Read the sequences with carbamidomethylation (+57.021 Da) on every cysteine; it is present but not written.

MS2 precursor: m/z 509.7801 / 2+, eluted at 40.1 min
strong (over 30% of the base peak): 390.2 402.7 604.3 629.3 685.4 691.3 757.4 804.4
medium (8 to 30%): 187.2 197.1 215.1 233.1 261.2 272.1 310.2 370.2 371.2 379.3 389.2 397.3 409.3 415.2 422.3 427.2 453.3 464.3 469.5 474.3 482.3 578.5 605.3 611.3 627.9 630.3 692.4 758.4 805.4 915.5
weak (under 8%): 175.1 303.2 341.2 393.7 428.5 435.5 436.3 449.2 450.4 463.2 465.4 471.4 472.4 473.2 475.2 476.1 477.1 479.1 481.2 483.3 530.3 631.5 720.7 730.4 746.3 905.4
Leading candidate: LTLSDVSQR (prob. 99%)
Mods: none; Monoisotopic mass: 1017.5455 Da; Matched intensity: 54%; Cleavages seen: 8 of 8; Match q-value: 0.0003; Protein's organism: Trypanosoma cruzi; Order not shown by the fragments: none
Fragment annotation: 175.1 = y1 | 303.2 = y2 | 390.2 = y3 | 604.3 = y5 | 691.3 = y6 | 804.4 = y7 | 402.7 = y7²⁺ | 905.4 = y8 | 453.3 = y8²⁺ | 215.1 = b2 | 415.2 = b4 | 530.3 = b5 | 629.3 = b6 | 197.1 = b2-H2O | 310.2 = b3-H2O | 397.3 = b4-H2O | 611.3 = b6-H2O | 187.2 = a2 | 605.3 = y5+i | 630.3 = b6+i | 692.4 = y6+i | 805.4 = y7+i

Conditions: Organism of origin: Trypanosoma cruzi Dm28c. Proteolysis: trypsin. Which instrument? LTQ Orbitrap XL ETD. MS2 resolution: low (0.5 m/z tolerance).